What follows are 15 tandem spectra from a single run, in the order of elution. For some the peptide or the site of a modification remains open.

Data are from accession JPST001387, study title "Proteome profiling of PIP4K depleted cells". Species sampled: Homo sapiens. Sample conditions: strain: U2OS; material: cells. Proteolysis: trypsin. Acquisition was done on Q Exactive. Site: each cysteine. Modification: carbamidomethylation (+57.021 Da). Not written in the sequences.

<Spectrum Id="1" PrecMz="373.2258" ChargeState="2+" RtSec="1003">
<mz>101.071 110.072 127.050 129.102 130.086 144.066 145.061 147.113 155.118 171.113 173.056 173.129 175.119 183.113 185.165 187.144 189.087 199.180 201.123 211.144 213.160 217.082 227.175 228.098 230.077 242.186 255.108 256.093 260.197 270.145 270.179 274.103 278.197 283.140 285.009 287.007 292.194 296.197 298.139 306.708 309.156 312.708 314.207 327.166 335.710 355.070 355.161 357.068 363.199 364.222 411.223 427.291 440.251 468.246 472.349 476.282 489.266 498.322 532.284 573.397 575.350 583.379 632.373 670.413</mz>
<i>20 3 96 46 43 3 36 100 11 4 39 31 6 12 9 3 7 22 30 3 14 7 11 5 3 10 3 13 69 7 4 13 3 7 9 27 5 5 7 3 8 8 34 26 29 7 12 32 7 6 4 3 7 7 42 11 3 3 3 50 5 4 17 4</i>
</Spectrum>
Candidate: GDTVLLK (95%)
Interpreted peaks:
| m/z | ion |
|---|---|
| 147.113 | y1 |
| 260.197 | y2 |
| 472.349 | y4 |
| 573.397 | y5 |
| 173.056 | b2 |
| 274.103 | b3 |
| 129.102 | y1-18 |
| 130.086 | y1-17 |
| 242.186 | y2-18 |
| 278.197 | y5-18^2 |
| 670.413 | y6-18 |
| 335.710 | y6-18^2 |
| 256.093 | b3-18 |
| 355.161 | b4-18 |
| 468.246 | b5-18 |
| 145.061 | a2 |
| 364.222 | precursor-18^2 |
| 173.129 | internal TV-28 |
| 183.113 | internal TV-18 |
| 185.165 | internal VL-28 |
| 189.087 | internal DT-28 |
| 199.180 | internal LL-28 |
| 201.123 | internal TV |
| 213.160 | internal VL |
| 217.082 | internal DT |
| 227.175 | internal LL |
| 296.197 | internal TVL-18 |
| 314.207 | internal TVL |
| 427.291 | internal TVLL |

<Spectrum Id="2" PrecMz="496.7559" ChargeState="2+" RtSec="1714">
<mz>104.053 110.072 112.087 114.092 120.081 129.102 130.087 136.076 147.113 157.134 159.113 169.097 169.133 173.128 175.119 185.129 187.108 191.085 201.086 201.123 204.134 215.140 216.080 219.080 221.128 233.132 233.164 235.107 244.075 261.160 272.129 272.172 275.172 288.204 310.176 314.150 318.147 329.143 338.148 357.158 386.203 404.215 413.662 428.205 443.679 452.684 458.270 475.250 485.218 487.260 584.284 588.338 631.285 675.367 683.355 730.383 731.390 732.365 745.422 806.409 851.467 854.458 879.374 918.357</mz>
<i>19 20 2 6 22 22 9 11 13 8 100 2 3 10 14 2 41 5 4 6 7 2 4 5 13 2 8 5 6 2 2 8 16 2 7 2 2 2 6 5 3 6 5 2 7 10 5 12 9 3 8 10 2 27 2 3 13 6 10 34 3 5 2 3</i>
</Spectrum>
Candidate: SVMSLAEAGK (99%)
Interpreted peaks:
| m/z | ion |
|---|---|
| 147.113 | y1 |
| 204.134 | y2 |
| 275.172 | y3 |
| 404.215 | y4 |
| 475.250 | y5 |
| 588.338 | y6 |
| 675.367 | y7 |
| 806.409 | y8 |
| 187.108 | b2 |
| 318.147 | b3 |
| 129.102 | y1-18 |
| 130.087 | y1-17 |
| 386.203 | y4-18 |
| 169.097 | b2-18 |
| 159.113 | a2 |
| 157.134 | internal LA-28 |
| 173.128 | internal SL-28 |
| 185.129 | internal LA |
| 191.085 | internal MS-28 |
| 201.086 | internal AE |
| 201.123 | internal SL |
| 219.080 | internal MS |
| 329.143 | internal AEAG |
| 104.053 | imm(M) |

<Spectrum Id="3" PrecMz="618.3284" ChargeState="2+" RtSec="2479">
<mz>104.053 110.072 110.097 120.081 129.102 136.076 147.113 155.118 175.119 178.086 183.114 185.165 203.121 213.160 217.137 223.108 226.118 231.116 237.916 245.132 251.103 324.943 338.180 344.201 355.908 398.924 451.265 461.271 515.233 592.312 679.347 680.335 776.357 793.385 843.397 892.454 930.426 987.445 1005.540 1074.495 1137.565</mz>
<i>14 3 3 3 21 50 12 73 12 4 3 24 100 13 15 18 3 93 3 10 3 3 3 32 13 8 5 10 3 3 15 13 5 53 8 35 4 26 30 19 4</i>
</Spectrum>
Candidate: VMLVNSMNTVK (99%)
Interpreted peaks:
| m/z | ion |
|---|---|
| 147.113 | y1 |
| 461.271 | y4 |
| 592.312 | y5 |
| 679.347 | y6 |
| 793.385 | y7 |
| 892.454 | y8 |
| 1005.540 | y9 |
| 231.116 | b2 |
| 344.201 | b3 |
| 129.102 | y1-18 |
| 776.357 | y7-17 |
| 203.121 | a2 |
| 185.165 | internal LV-28 |
| 213.160 | internal LV |
| 217.137 | internal ML-28 |
| 245.132 | internal ML |
| 104.053 | imm(M) |
Likely also present: YSGSYNDYLR/2 at m/z 619.28, with y1 175.119, b2 251.103, y3 451.265, y5 680.335, y6 843.397, y7 930.426

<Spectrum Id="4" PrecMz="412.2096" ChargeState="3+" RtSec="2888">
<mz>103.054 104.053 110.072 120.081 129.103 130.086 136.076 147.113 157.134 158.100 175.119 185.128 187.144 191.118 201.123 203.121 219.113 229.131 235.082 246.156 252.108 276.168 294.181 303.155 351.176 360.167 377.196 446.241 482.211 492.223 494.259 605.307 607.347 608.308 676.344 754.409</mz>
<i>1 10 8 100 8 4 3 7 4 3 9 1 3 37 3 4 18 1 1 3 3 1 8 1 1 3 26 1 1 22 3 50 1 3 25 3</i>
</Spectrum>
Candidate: TLESQAVETEK (90%)
Interpreted peaks:
| m/z | ion |
|---|---|
| 147.113 | y1 |
| 377.196 | y3 |
| 605.307 | y5 |
| 303.155 | y5^2 |
| 676.344 | y6 |
| 129.103 | y1-18 |
| 130.086 | y1-17 |
| 360.167 | y3-17 |
| 187.144 | a2 |

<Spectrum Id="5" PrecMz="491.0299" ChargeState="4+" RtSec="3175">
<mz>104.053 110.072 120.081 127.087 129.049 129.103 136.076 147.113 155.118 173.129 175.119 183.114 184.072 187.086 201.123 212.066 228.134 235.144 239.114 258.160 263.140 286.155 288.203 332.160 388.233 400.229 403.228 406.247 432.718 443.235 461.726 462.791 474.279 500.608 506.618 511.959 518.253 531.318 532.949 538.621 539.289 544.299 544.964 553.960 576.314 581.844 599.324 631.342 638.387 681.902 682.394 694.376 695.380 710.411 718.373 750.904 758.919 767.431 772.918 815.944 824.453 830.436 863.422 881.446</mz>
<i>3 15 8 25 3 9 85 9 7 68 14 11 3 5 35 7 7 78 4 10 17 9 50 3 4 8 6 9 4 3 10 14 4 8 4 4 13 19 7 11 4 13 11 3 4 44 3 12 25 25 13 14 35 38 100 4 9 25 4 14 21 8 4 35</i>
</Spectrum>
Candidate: LSLNNGSITHLVIRPNGR (99%)
Interpreted peaks:
| m/z | ion |
|---|---|
| 175.119 | y1 |
| 443.235 | y4 |
| 406.247 | y7^2 |
| 462.791 | y8^2 |
| 531.318 | y9^2 |
| 581.844 | y10^2 |
| 388.233 | y10^3 |
| 638.387 | y11^2 |
| 710.411 | y13^2 |
| 767.431 | y14^2 |
| 511.959 | y14^3 |
| 824.453 | y15^2 |
| 201.123 | b2 |
| 758.919 | y14-17^2 |
| 815.944 | y15-17^2 |
| 183.114 | b2-18 |
| 173.129 | a2 |
| 110.072 | imm(H) |

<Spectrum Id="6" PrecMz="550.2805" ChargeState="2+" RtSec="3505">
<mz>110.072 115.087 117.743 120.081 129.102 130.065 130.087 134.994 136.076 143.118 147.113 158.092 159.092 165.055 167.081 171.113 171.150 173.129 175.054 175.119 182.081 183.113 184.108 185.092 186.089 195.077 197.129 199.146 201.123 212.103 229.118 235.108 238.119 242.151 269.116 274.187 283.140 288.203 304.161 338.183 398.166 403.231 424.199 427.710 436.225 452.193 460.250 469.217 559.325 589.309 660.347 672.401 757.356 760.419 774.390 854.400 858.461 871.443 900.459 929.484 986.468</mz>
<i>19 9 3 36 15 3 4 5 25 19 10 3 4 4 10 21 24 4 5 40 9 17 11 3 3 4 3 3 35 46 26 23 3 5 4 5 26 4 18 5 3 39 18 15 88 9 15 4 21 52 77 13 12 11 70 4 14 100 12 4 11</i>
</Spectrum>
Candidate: IDPNAWVER (99%)
Interpreted peaks:
| m/z | ion |
|---|---|
| 175.119 | y1 |
| 304.161 | y2 |
| 403.231 | y3 |
| 589.309 | y4 |
| 660.347 | y5 |
| 774.390 | y6 |
| 871.443 | y7 |
| 436.225 | y7^2 |
| 986.468 | y8 |
| 229.118 | b2 |
| 158.092 | y1-17 |
| 757.356 | y6-17 |
| 427.710 | y7-17^2 |
| 201.123 | a2 |
| 184.108 | internal PN-28 |
| 186.089 | internal NA |
| 212.103 | internal PN |
| 283.140 | internal PNA |
| 398.166 | internal DPNA |
| 469.217 | internal PNAW |
| 159.092 | imm(W) |

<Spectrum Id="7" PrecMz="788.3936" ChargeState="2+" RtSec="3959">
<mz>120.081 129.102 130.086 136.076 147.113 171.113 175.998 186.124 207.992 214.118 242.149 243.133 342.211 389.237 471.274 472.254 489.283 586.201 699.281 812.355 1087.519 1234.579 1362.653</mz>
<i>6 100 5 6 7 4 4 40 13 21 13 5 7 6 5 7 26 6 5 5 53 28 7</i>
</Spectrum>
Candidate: NVKFPDEDEILEK (90%)
Interpreted peaks:
| m/z | ion |
|---|---|
| 147.113 | y1 |
| 389.237 | y3 |
| 1087.519 | y9 |
| 1234.579 | y10 |
| 1362.653 | y11 |
| 214.118 | b2 |
| 342.211 | b3 |
| 489.283 | b4 |
| 129.102 | y1-18 |
| 130.086 | y1-17 |
| 471.274 | b4-18 |
| 472.254 | b4-17 |
| 186.124 | a2 |
| 243.133 | internal EI |
| 586.201 | internal PDEDE |
| 699.281 | internal PDEDEI |
| 120.081 | imm(F) |

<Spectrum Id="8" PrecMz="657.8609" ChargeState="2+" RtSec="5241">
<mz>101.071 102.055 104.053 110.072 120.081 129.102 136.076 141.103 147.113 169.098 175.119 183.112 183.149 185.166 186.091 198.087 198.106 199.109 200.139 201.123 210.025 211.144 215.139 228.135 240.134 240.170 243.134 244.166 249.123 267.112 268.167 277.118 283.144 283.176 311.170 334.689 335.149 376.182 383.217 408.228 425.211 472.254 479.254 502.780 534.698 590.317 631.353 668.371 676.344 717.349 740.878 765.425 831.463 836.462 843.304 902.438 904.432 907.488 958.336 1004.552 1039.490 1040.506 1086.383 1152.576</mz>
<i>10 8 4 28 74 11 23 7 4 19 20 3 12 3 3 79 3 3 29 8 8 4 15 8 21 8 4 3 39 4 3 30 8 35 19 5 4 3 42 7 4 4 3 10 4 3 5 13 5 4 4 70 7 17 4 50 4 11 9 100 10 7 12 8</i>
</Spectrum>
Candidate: AAAPAPFLPM(ox)TVL (75%)
Interpreted peaks:
| m/z | ion |
|---|---|
| 1004.552 | y9 |
| 311.170 | b4 |
| 479.254 | b6 |
| 836.462 | b9 |
| 283.176 | a4 |
| 240.134 | internal AAP |
| 104.053 | imm(M) |
| 120.081 | imm(F) |

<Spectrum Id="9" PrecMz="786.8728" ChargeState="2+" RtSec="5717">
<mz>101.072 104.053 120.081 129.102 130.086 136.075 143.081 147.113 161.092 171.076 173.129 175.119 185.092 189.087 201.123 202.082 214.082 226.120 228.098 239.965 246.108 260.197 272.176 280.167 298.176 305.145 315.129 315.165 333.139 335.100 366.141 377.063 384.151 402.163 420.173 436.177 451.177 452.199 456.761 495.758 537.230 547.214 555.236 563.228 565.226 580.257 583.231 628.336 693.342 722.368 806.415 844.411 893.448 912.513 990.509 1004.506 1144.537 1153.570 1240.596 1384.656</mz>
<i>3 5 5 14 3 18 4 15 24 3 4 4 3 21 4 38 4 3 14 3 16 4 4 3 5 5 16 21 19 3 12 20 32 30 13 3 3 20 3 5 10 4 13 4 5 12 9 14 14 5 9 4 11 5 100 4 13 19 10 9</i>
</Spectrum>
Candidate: ASSSPGRGGSSEPGSPR (90%)
Interpreted peaks:
| m/z | ion |
|---|---|
| 175.119 | y1 |
| 272.176 | y2 |
| 1240.596 | y13 |
| 246.108 | b3 |
| 333.139 | b4 |
| 228.098 | b3-18 |
| 315.129 | b4-18 |
| 305.145 | a4 |

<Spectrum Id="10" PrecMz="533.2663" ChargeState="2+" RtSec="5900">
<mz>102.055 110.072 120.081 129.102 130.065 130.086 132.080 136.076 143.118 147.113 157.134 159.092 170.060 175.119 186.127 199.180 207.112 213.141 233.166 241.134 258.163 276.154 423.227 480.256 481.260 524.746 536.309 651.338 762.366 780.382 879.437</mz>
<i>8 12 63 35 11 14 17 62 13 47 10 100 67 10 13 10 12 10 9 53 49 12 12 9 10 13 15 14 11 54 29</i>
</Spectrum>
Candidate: WVEDLFEK (99%)
Interpreted peaks:
| m/z | ion |
|---|---|
| 147.113 | y1 |
| 276.154 | y2 |
| 423.227 | y3 |
| 536.309 | y4 |
| 651.338 | y5 |
| 780.382 | y6 |
| 879.437 | y7 |
| 129.102 | y1-18 |
| 130.086 | y1-17 |
| 762.366 | y6-18 |
| 258.163 | a2 |
| 524.746 | precursor-17^2 |
| 102.055 | imm(E) |
| 120.081 | imm(F) |
| 159.092 | imm(W) |

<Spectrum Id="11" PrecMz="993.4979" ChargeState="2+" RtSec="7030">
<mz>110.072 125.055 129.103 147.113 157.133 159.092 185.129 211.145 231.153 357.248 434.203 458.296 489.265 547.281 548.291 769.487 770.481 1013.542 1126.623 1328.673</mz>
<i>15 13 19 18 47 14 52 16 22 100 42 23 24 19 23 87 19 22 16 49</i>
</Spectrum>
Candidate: ALSDDGVSDLEDPTLTPLK (90%)
Interpreted peaks:
| m/z | ion |
|---|---|
| 147.113 | y1 |
| 357.248 | y3 |
| 458.296 | y4 |
| 769.487 | y7 |
| 1013.542 | y9 |
| 1126.623 | y10 |
| 1328.673 | y12 |
| 185.129 | b2 |
| 129.103 | y1-18 |
| 157.133 | a2 |
| 211.145 | internal PL |

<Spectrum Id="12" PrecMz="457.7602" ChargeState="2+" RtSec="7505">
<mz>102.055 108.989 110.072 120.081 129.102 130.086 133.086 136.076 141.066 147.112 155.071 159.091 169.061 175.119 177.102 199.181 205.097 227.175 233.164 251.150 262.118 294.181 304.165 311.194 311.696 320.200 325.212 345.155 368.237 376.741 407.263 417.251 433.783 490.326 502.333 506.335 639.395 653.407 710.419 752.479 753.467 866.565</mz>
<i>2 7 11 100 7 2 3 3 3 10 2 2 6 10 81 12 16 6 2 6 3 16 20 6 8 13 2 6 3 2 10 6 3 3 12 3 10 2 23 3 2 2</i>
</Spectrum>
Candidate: GFGFVLFK (99%)
Interpreted peaks:
| m/z | ion |
|---|---|
| 147.112 | y1 |
| 294.181 | y2 |
| 407.263 | y3 |
| 506.335 | y4 |
| 653.407 | y5 |
| 710.419 | y6 |
| 205.097 | b2 |
| 262.118 | b3 |
| 129.102 | y1-18 |
| 130.086 | y1-17 |
| 177.102 | a2 |
| 304.165 | internal GFV |
| 417.251 | internal GFVL |
| 120.081 | imm(F) |

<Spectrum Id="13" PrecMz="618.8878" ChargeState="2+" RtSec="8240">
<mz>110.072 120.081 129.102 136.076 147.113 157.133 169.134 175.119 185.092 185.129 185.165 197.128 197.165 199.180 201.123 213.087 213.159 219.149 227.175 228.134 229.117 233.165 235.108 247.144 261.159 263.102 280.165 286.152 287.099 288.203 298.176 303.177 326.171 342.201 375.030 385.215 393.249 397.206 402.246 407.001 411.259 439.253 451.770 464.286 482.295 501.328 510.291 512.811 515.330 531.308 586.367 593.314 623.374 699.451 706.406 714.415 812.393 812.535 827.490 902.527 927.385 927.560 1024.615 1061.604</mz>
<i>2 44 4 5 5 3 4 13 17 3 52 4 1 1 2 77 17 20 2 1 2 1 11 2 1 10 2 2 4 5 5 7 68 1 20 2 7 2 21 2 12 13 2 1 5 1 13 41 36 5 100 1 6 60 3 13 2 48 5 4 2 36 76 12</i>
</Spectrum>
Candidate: LVPDLLAIVQR (99%)
Interpreted peaks:
| m/z | ion |
|---|---|
| 175.119 | y1 |
| 303.177 | y2 |
| 402.246 | y3 |
| 515.330 | y4 |
| 586.367 | y5 |
| 699.451 | y6 |
| 812.535 | y7 |
| 927.560 | y8 |
| 464.286 | y8^2 |
| 1024.615 | y9 |
| 512.811 | y9^2 |
| 213.159 | b2 |
| 286.152 | y2-17 |
| 385.215 | y3-17 |
| 185.165 | a2 |
| 157.133 | internal LA-28 |
| 169.134 | internal VP-28 |
| 185.092 | internal PD-28 |
| 185.129 | internal LA |
| 197.128 | internal VP |
| 199.180 | internal LL-28 |
| 201.123 | internal DL-28 |
| 213.087 | internal PD |
| 227.175 | internal LL |
| 228.134 | internal VQ |
| 229.117 | internal DL |
| 326.171 | internal PDL |
| 342.201 | internal DLL |
| 439.253 | internal PDLL |
| 510.291 | internal PDLLA |
| 623.374 | internal PDLLAI |

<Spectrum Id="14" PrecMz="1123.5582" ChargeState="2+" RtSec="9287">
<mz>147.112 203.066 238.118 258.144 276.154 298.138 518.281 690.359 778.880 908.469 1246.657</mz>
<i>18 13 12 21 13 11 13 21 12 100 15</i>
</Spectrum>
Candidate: DSLDPSFTHAMQLLTAEIEK (90%)
Interpreted peaks:
| m/z | ion |
|---|---|
| 147.112 | y1 |
| 276.154 | y2 |
| 518.281 | y4 |
| 690.359 | y6 |
| 1246.657 | y11 |
| 908.469 | y16^2 |
| 203.066 | b2 |
| 778.880 | b14^2 |
| 258.144 | y2-18 |
| 298.138 | b3-18 |

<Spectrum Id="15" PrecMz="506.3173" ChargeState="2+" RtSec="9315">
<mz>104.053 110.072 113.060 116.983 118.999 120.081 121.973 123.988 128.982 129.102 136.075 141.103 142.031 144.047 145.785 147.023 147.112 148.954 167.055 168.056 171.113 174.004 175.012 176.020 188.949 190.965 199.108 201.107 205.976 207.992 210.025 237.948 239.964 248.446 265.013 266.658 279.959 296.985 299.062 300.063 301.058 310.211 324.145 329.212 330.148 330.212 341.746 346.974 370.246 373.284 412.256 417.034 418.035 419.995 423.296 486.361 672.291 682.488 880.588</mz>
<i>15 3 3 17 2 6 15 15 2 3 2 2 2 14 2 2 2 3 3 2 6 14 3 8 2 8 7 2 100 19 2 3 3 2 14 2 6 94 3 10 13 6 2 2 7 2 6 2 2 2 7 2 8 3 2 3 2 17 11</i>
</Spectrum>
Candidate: MPTPVILLK (90%)
Interpreted peaks:
| m/z | ion |
|---|---|
| 147.112 | y1 |
| 373.284 | y3 |
| 486.361 | y4 |
| 682.488 | y6 |
| 341.746 | y6^2 |
| 880.588 | y8 |
| 330.148 | b3 |
| 129.102 | y1-18 |
| 201.107 | a2 |
| 104.053 | imm(M) |